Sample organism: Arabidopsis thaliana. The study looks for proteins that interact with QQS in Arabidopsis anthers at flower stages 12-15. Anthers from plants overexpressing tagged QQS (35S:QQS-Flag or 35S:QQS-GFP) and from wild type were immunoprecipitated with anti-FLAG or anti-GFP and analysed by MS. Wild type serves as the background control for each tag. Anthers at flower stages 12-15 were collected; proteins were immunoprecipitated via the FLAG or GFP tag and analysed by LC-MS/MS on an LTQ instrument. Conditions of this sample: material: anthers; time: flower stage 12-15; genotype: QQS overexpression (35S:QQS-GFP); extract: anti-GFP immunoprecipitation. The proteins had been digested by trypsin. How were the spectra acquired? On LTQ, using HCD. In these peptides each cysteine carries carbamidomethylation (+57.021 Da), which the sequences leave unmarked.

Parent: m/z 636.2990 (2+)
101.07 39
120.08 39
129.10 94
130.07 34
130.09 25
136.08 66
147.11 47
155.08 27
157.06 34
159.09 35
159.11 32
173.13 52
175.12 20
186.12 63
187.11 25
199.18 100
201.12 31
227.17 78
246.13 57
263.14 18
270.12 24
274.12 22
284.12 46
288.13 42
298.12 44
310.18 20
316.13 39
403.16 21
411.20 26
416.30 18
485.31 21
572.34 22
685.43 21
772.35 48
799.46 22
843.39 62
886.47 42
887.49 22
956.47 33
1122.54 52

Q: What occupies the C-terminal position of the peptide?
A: K = lysine.

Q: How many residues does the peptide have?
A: 10 residues.

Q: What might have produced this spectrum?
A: EWLAGEEFYK [0.99]

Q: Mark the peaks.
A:
ion	m/z
F immonium	120.08
y1-H2O	129.10
y1-NH3	130.09
Y immonium	136.08
y1	147.11
W immonium	159.09
a2	288.13
b2-H2O	298.12
y2	310.18
b2	316.13
b3-H2O	411.20
y6	772.35
y7	843.39
y8	956.47

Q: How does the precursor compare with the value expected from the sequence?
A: From the calculated m/z, 636.3008, an error of -2.8 ppm follows.